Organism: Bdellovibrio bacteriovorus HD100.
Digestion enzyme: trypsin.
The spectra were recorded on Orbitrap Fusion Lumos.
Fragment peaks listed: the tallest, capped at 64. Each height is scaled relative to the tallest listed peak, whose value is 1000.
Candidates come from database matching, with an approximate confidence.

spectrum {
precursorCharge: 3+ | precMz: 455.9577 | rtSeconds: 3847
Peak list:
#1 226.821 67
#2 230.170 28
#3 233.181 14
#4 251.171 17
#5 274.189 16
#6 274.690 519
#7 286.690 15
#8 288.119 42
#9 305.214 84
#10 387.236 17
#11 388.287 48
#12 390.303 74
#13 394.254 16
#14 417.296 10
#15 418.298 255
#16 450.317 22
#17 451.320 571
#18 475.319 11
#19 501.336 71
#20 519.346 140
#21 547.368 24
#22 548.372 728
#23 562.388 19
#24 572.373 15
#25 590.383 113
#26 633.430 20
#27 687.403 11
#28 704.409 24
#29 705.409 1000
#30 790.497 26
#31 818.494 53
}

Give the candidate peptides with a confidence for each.
(tmtpro)-ITADLPK(tmtpro)
Certainty: 99%

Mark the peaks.
451.320: y1 +K(tmtpro)
548.372: y2 +P
274.690: y2++
418.298: b1 +(tmtpro)-I
519.346: b2 +T
590.383: b3 +A
705.409: b4 +D
818.494: b5 +L
501.336: b2-H2O
572.373: b3-H2O
687.403: b4-H2O
390.303: a1
562.388: a3
790.497: a5
288.119: internal TAD
305.214: tag ion

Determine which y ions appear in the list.
y1 and y2.

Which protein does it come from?
Glucose-1-phosphate thymidylyltransferase (rfbA, Q6MLY3), residues 274 to 280.